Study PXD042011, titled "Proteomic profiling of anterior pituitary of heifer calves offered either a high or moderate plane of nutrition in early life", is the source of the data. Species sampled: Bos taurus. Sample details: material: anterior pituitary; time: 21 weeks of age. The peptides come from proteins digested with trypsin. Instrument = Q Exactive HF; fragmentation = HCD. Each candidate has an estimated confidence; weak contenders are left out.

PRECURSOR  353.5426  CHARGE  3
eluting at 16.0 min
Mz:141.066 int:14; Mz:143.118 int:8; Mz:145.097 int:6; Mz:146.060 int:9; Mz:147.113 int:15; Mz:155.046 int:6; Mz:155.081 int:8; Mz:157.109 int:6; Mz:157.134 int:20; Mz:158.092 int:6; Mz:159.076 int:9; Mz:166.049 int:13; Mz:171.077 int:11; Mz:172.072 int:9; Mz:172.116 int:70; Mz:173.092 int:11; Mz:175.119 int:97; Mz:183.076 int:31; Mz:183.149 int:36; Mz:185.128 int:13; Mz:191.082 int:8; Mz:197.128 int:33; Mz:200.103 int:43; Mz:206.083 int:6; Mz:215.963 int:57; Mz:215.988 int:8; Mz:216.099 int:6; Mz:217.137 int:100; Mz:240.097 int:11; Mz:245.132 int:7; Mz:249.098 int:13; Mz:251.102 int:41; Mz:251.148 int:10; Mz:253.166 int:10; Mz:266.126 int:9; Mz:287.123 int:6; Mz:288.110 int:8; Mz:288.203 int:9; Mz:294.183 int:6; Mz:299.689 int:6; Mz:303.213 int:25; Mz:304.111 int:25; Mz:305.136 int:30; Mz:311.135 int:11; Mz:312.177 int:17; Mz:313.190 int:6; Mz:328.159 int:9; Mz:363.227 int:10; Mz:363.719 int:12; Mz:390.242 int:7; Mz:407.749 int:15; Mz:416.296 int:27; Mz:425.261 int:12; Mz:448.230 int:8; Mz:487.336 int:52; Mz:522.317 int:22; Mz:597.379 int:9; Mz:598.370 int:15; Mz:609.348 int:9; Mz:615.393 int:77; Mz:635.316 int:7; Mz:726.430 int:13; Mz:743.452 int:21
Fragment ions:
y1 175.119
y2 303.213
y3 416.296
y4 487.336
y5 615.393
y6 743.452
y7++ 407.749
b2 245.132
y1-H2O 157.109
y1-NH3 158.092
y5-NH3 598.370
y5-NH3++ 299.689
y6-NH3 726.430
y6-NH3++ 363.719
a2 217.137
internal-AQQ 328.159
Candidate sequences:
- MLAQQAIKR	confident
Precursor mass error: -0.6 ppm; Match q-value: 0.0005; Species: Bos taurus; Precursor neutral mass: 1057.606 Da